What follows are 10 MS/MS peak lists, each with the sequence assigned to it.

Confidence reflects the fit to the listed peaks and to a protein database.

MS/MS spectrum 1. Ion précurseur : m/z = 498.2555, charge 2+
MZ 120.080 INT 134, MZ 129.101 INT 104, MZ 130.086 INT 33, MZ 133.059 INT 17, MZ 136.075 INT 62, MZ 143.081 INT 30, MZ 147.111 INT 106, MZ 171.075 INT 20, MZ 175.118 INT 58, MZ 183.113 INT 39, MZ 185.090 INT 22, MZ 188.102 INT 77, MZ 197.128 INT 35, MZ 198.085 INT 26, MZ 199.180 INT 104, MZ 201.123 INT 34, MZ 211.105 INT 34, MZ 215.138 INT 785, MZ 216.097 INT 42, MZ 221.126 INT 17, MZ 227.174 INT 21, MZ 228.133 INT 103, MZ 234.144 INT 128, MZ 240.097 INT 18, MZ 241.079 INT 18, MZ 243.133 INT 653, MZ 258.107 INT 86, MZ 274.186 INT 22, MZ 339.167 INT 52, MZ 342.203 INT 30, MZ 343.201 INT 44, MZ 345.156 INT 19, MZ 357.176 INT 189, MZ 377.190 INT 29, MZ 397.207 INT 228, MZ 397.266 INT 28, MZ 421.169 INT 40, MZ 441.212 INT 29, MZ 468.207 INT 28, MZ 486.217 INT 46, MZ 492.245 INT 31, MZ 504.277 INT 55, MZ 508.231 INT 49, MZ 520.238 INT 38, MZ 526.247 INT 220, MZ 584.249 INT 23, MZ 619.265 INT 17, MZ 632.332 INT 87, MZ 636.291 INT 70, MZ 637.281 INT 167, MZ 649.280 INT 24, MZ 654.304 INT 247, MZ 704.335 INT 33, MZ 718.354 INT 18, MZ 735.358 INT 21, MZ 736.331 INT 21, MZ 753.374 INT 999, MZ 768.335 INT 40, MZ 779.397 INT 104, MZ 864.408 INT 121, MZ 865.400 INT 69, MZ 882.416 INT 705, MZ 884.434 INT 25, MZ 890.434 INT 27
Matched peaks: [(147.111, "y1"), (234.144, "y2"), (397.207, "y3"), (526.247, "y4"), (654.304, "y5"), (753.374, "y6"), (377.190, "y6++"), (882.416, "y7"), (243.133, "b2"), (342.203, "b3"), (129.101, "y1-H2O"), (130.086, "y1-NH3"), (636.291, "y5-H2O"), (637.281, "y5-NH3"), (735.358, "y6-H2O"), (864.408, "y7-H2O"), (215.138, "a2"), (228.133, "int. VQ"), (240.097, "int. QE-H2O"), (258.107, "int. QE"), (339.167, "int. EVQ-H2O"), (357.176, "int. EVQ"), (421.169, "int. QEY"), (486.217, "int. EVQE"), (520.238, "int. VQEY"), (136.075, "imm(Y)")]
Putative peptide: IEVQEYSK
Probability: 99%
Runners-up: none
Modifications: none | Elemental formula: C44H70N10O16 | Precursor mass error: -0.7 ppm | Cleavages seen: 7 of 7 | Protein's organism: Caenorhabditis elegans | Neutral mass: 994.496 Da

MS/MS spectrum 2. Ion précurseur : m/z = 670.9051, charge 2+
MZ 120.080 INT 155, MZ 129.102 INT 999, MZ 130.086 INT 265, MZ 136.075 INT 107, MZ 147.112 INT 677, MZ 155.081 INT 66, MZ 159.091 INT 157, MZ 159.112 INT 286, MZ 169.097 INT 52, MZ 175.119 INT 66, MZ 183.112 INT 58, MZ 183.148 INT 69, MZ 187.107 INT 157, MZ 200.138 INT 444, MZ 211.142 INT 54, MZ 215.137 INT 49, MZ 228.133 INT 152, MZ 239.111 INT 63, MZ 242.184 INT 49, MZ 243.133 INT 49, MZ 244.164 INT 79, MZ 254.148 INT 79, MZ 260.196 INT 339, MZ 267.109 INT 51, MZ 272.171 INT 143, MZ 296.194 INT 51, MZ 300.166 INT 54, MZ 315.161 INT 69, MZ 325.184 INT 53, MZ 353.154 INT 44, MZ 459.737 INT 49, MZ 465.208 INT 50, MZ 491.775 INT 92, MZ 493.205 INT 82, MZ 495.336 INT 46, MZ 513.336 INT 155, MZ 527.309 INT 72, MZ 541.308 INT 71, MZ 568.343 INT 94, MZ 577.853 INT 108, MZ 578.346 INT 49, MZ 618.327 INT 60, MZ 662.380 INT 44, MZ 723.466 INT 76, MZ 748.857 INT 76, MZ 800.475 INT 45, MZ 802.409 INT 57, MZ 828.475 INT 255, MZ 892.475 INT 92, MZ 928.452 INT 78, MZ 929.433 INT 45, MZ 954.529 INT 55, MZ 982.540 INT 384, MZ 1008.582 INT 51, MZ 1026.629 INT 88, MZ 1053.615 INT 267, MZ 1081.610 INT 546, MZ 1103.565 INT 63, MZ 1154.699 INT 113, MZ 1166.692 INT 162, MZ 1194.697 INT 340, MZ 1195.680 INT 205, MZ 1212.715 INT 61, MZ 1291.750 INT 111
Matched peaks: [(147.112, "y1"), (260.196, "y2"), (513.336, "y5"), (723.466, "y7"), (1026.629, "y9"), (1154.699, "y10"), (577.853, "y10++"), (187.107, "b2"), (315.161, "b3"), (618.327, "b5"), (828.475, "b7"), (982.540, "b9"), (491.775, "b9++"), (1081.610, "b10"), (541.308, "b10++"), (1194.697, "b11"), (129.102, "y1-H2O"), (130.086, "y1-NH3"), (242.184, "y2-H2O"), (169.097, "b2-H2O"), (159.112, "a2"), (800.475, "a7"), (1053.615, "a10"), (1166.692, "a11"), (155.081, "int. PG"), (183.148, "int. PL-CO"), (200.138, "int. VQ-CO"), (211.142, "int. PL"), (228.133, "int. VQ"), (254.148, "int. PGV"), (120.080, "imm(F)")]
Putative peptide: SVQFRPLPGVLK
Probability: 99%
Runners-up: none
Modifications: none | Elemental formula: C63H105N17O15 | Precursor mass error: -1.5 ppm | Cleavages seen: 7 of 11 | Protein's organism: Caenorhabditis elegans | Neutral mass: 1339.796 Da

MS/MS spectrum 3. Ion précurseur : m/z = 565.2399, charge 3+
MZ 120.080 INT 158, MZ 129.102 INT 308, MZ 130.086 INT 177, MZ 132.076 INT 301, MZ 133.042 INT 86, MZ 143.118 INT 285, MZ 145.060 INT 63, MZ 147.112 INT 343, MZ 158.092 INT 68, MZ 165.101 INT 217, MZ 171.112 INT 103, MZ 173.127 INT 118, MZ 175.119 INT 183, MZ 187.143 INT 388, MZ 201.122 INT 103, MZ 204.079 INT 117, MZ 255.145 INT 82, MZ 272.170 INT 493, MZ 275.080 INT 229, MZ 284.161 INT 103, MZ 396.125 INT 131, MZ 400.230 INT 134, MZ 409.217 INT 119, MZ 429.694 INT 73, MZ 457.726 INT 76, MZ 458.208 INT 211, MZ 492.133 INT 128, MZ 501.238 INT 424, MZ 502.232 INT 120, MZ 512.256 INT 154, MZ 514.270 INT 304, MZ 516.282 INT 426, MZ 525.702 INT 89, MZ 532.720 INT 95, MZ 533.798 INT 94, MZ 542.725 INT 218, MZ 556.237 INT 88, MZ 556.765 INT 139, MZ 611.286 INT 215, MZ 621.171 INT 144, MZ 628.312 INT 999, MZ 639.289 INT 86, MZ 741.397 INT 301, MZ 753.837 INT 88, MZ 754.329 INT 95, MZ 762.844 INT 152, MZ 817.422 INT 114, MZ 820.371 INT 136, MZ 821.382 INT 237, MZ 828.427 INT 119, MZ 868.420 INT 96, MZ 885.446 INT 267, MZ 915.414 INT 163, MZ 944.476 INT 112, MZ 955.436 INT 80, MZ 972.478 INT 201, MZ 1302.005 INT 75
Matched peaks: [(175.119, "y1"), (272.170, "y2"), (400.230, "y3"), (514.270, "y4"), (628.312, "y5"), (741.397, "y6"), (828.427, "y7"), (885.446, "y8"), (972.478, "y9"), (275.080, "b2"), (492.133, "b4"), (621.171, "b5"), (158.092, "y1-NH3"), (255.145, "y2-NH3"), (611.286, "y5-NH3"), (868.420, "y8-NH3"), (133.042, "imm(C(cam))")]
Putative peptide: NC[+57.0215]GC[+57.0215]ETSGSLNNQPR
Probability: 99%
Runners-up: none
Modifications: carbamidomethylation on C2 and carbamidomethylation on C4 | Elemental formula: C63H104N24O27S2 | Precursor mass error: +2.0 ppm | Cleavages seen: 12 of 14 | Protein's organism: Caenorhabditis elegans | Neutral mass: 1692.698 Da

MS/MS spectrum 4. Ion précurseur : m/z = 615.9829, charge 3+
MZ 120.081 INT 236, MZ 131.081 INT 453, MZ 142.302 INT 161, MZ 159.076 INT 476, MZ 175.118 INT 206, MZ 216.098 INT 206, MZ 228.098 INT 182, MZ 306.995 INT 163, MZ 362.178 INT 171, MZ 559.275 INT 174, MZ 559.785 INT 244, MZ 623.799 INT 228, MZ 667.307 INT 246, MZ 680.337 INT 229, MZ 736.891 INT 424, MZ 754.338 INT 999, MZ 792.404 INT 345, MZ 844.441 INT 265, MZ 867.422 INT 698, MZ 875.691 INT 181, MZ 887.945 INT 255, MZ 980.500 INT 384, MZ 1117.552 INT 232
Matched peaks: [(175.118, "y1"), (667.307, "y5"), (754.338, "y6"), (867.422, "y7"), (980.500, "y8"), (1117.552, "y9"), (559.275, "y9++"), (623.799, "y10++"), (680.337, "y11++"), (736.891, "y12++"), (844.441, "y14++"), (887.945, "y15++"), (159.076, "b2"), (792.404, "y13-NH3++"), (228.098, "b3-H2O"), (131.081, "a2"), (216.098, "int. SQ"), (120.081, "imm(F)")]
Putative peptide: ASSQLLEHLISSEEFR
Probability: 99%
Runners-up: none
Modifications: none | Elemental formula: C80H128N22O28 | Precursor mass error: +0.0 ppm | Cleavages seen: 11 of 15 | Protein's organism: Caenorhabditis elegans | Neutral mass: 1844.927 Da

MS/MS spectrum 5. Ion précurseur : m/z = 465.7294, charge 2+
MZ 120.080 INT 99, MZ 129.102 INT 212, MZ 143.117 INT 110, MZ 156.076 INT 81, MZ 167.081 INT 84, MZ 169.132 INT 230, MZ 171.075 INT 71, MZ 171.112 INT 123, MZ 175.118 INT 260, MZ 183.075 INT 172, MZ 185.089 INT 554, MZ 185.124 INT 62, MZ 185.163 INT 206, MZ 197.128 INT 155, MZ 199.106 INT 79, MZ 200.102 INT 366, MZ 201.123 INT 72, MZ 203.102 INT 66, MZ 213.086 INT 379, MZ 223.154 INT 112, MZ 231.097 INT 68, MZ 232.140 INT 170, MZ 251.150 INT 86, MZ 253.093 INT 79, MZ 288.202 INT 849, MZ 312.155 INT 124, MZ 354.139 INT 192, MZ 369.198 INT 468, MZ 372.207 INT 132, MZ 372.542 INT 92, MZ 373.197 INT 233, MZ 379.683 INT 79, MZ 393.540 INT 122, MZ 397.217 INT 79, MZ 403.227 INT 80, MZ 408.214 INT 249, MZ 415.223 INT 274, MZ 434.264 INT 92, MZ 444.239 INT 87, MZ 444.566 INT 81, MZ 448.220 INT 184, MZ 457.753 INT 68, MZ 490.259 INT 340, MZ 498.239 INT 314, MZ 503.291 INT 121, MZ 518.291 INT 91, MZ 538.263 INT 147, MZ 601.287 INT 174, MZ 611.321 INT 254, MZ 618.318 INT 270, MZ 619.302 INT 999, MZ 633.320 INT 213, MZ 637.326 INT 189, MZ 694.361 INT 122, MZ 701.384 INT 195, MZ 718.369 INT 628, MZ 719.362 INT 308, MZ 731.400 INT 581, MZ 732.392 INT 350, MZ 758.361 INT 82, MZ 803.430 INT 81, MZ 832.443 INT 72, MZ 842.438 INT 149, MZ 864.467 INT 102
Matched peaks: [(175.118, "y1"), (288.202, "y2"), (403.227, "y3"), (490.259, "y4"), (619.302, "y5"), (718.369, "y6"), (408.214, "y7++"), (213.086, "b2"), (312.155, "b3"), (601.287, "y5-H2O"), (185.089, "a2")]
Putative peptide: DPVESDLR
Probability: 99%
Runners-up: none
Modifications: none | Elemental formula: C38H63N11O16 | Precursor mass error: -1.3 ppm | Cleavages seen: 7 of 7 | Protein's organism: Caenorhabditis elegans | Neutral mass: 929.444 Da

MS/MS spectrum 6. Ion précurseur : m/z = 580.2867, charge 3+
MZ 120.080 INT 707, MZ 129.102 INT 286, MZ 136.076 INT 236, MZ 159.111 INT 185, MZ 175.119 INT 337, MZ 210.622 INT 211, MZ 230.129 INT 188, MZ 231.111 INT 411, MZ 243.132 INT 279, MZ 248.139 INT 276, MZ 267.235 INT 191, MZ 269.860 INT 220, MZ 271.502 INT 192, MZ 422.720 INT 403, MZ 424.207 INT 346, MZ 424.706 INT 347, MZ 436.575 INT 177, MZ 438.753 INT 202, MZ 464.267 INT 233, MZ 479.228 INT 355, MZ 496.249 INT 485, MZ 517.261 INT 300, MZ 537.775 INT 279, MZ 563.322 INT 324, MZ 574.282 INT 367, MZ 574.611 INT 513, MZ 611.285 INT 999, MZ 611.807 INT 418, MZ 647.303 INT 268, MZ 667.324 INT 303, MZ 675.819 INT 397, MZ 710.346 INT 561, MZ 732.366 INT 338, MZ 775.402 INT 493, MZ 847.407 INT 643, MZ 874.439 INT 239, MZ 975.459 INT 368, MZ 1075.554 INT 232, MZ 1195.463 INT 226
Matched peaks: [(175.119, "y1"), (496.249, "y4"), (611.285, "y5"), (710.346, "y6"), (847.407, "y7"), (424.207, "y7++"), (975.459, "y8"), (537.775, "y9++"), (675.819, "y11++"), (732.366, "y12++"), (479.228, "y4-NH3"), (667.324, "y11-NH3++"), (874.439, "b7-H2O"), (248.139, "a2"), (574.282, "precursor-H2O+++"), (574.611, "precursor-NH3+++"), (243.132, "int. LE"), (120.080, "imm(F)"), (136.076, "imm(Y)"), (424.706, "y7++ M+1")]
Putative peptide: QFLEFVQHVDSAYR
Probability: 90%
Runners-up: none
Modifications: none | Elemental formula: C80H115N21O23 | Precursor mass error: -5.3 ppm | Cleavages seen: 9 of 13 | Protein's organism: Caenorhabditis elegans | Neutral mass: 1737.838 Da

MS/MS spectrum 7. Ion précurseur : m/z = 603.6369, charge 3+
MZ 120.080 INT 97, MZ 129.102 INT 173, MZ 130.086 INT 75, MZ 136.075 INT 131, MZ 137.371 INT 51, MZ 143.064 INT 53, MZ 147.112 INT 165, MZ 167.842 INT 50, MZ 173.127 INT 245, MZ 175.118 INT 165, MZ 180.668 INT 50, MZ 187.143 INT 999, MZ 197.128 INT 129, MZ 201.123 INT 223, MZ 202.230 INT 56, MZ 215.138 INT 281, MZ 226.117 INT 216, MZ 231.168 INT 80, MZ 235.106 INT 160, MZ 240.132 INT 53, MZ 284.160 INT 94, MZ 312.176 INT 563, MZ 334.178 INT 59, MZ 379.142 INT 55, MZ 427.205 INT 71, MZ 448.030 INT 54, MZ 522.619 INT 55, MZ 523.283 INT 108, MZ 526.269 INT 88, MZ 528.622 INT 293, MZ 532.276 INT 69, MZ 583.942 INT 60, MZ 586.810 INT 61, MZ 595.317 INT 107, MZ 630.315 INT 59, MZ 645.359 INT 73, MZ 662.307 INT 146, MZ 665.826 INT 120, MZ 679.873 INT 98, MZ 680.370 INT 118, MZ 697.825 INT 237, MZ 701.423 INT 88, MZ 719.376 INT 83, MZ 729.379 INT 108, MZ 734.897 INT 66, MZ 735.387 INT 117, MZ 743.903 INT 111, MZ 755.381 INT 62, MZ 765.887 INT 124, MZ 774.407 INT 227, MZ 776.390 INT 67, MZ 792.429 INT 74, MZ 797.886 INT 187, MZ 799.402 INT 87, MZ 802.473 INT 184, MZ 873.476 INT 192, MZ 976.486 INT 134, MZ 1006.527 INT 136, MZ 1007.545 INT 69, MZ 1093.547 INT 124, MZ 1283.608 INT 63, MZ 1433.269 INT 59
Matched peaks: [(175.118, "y1"), (312.176, "y2"), (427.205, "y3"), (526.269, "y4"), (662.307, "y11++"), (697.825, "y12++"), (797.886, "y14++"), (215.138, "b2"), (1283.608, "b12"), (665.826, "y12-CH4SO++"), (765.887, "y14-CH4SO++"), (197.128, "b2-H2O"), (284.160, "b3-H2O"), (187.143, "a2")]
Putative peptide: TLSLAGVDEM[+15.9949]HLVDHR
Probability: 90%
Runners-up: none
Modifications: oxidation on M10 | Elemental formula: C76H125N23O26S | Precursor mass error: +0.1 ppm | Cleavages seen: 7 of 15 | Protein's organism: Caenorhabditis elegans | Neutral mass: 1807.889 Da

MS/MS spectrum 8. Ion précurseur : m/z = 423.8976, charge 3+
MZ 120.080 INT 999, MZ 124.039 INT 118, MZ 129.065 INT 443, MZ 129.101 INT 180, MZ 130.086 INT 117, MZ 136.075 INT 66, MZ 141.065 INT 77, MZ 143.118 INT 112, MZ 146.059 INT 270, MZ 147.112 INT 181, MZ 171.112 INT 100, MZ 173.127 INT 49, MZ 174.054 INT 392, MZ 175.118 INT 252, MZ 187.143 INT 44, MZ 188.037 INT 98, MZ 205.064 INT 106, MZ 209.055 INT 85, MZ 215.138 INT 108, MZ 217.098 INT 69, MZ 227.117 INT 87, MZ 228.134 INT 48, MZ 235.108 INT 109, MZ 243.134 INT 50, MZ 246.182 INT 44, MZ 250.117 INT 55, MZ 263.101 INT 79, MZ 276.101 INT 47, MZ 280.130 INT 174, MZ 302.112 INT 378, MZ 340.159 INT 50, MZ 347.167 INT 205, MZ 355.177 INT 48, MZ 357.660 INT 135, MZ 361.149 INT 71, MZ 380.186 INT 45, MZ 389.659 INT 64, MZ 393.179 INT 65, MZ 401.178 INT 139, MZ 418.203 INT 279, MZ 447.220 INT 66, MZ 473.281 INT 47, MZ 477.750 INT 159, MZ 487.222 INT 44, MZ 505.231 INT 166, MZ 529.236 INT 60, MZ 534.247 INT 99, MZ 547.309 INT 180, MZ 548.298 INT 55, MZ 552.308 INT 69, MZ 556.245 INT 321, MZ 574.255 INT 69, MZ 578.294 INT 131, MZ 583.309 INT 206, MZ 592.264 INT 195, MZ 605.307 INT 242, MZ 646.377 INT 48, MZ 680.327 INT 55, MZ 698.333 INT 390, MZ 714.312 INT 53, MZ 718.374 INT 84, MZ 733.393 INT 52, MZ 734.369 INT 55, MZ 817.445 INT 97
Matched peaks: [(147.112, "y1"), (447.220, "y5"), (534.247, "y6"), (718.374, "y8"), (817.445, "y9"), (477.750, "y10++"), (215.138, "b2"), (552.308, "b5"), (129.101, "y1-H2O"), (130.086, "y1-NH3"), (187.143, "a2")]
Putative peptide: ITTHVLASGGADK
Probability: 90%
Runners-up: none
Modifications: none | Elemental formula: C54H92N16O19 | Precursor mass error: -1.2 ppm | Cleavages seen: 7 of 12 | Protein's organism: Caenorhabditis elegans | Neutral mass: 1268.671 Da

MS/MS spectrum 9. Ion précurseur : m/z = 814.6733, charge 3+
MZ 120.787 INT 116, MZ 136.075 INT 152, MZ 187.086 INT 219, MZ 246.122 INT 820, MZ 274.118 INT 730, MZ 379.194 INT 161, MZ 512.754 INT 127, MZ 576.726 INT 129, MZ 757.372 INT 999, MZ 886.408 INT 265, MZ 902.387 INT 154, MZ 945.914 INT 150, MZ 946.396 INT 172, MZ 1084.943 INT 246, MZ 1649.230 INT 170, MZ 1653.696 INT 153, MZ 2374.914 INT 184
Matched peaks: [(757.372, "y7"), (379.194, "y7++"), (886.408, "y8"), (902.387, "y16++"), (945.914, "y17++"), (1084.943, "y19++"), (274.118, "b2"), (246.122, "a2"), (136.075, "imm(Y)")]
Putative peptide: SWYDSSSEENEELEPSGHGFR
Probability: 90%
Runners-up: none
Modifications: none | Elemental formula: C104H144N28O41 | Precursor mass error: -2.6 ppm | Cleavages seen: 5 of 20 | Protein's organism: Caenorhabditis elegans | Neutral mass: 2440.998 Da

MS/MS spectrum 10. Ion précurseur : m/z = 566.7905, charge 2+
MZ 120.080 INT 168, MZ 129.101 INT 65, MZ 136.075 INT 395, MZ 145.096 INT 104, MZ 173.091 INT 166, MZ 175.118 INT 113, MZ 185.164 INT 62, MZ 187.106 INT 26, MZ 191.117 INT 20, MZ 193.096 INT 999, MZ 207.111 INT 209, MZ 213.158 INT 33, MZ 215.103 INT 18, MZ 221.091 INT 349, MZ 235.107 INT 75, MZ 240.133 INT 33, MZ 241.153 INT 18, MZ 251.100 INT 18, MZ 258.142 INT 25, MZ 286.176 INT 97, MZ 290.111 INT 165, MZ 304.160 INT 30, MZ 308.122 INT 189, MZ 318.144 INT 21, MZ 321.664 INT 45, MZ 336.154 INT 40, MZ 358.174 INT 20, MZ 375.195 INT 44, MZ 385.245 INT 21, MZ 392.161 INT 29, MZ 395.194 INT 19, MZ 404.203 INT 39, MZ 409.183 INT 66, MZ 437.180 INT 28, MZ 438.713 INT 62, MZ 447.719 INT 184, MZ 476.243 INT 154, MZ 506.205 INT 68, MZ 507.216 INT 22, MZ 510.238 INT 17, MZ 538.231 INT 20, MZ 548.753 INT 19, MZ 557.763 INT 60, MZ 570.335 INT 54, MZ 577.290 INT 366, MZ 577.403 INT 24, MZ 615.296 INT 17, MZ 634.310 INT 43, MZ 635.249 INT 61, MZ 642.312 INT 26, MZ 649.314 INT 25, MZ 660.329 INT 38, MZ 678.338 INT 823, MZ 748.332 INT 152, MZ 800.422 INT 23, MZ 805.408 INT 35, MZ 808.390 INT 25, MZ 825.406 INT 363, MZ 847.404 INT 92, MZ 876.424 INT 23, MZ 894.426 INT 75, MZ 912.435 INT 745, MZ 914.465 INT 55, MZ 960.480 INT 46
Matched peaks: [(506.205, "y4"), (635.249, "y5"), (748.332, "y6"), (847.404, "y7"), (960.480, "y8"), (173.091, "b2"), (286.176, "b3"), (385.245, "b4"), (145.096, "a2")]
Putative peptide: TAIVLEKEDD
Probability: 90%
Runners-up: none
Modifications: none | Elemental formula: C48H81N11O20 | Precursor mass error: +0.5 ppm | Cleavages seen: 5 of 9 | Protein's organism: Caenorhabditis elegans | Neutral mass: 1131.566 Da

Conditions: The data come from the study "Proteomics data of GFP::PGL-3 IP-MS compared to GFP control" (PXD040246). In terms of species, the sample is from Caenorhabditis elegans. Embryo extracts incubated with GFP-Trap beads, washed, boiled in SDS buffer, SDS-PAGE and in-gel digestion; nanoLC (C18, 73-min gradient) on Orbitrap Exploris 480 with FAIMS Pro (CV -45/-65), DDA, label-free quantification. The sample: material: embryos; treatment: heat stress (26 °C); extract: GFP-Trap immunoprecipitation. The sample was digested using trypsin. The fragmentation method was HCD, and the measurements were made on Orbitrap Exploris 480.